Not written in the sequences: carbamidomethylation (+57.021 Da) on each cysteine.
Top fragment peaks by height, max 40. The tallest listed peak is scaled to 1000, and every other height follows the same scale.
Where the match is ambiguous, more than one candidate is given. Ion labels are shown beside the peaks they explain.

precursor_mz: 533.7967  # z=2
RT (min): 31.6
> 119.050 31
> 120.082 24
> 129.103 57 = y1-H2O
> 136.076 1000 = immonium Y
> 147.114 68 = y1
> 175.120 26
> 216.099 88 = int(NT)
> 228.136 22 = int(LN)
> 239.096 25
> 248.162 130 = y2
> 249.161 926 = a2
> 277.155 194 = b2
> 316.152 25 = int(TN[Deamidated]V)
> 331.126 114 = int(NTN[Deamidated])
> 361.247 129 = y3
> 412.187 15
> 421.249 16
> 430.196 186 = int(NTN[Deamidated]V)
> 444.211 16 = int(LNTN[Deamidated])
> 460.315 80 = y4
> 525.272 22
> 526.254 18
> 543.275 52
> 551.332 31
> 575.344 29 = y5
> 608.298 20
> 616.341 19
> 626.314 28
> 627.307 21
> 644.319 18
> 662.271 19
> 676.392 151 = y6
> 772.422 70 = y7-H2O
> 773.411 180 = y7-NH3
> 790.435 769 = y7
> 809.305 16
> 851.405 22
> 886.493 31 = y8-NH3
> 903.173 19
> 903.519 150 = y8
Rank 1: YLNTN[Deamidated]VITK
Confidence: secure
Modifications: deamidation on N5 | Calculated monoisotopic mass: 1065.5706 Da | Matched intensity: 91% | Taxon: Homo sapiens

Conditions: The biological source of the sample is Homo sapiens. Proteins were proteolysed with trypsin. Acquired with HCD fragmentation.